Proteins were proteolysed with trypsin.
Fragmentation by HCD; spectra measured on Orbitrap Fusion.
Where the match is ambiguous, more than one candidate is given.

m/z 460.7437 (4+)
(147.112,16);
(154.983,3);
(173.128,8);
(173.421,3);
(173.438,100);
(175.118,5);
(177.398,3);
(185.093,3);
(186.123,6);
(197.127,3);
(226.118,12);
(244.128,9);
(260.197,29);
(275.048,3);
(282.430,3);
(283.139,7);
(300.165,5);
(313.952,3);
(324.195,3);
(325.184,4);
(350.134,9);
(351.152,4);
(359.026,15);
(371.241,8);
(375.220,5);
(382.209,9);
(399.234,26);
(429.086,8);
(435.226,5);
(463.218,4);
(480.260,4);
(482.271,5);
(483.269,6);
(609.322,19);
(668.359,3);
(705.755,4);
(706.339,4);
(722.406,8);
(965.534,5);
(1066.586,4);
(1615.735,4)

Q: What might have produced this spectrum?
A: KGNVM(+15.99)ETVDKIYADLK
Match confidence: 0.99

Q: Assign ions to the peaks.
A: 147.112 (y1), 260.197 (y2), 375.220 (y3), 609.322 (y5), 722.406 (y6), 965.534 (y8), 483.269 (y8(2+)), 186.123 (b2), 300.165 (b3), 399.234 (b4), 283.139 (b3-NH3), 382.209 (b4-NH3), 482.271 (b5-CH4SO), 371.241 (a4), 350.134 (int. YAD), 463.218 (int. IYAD)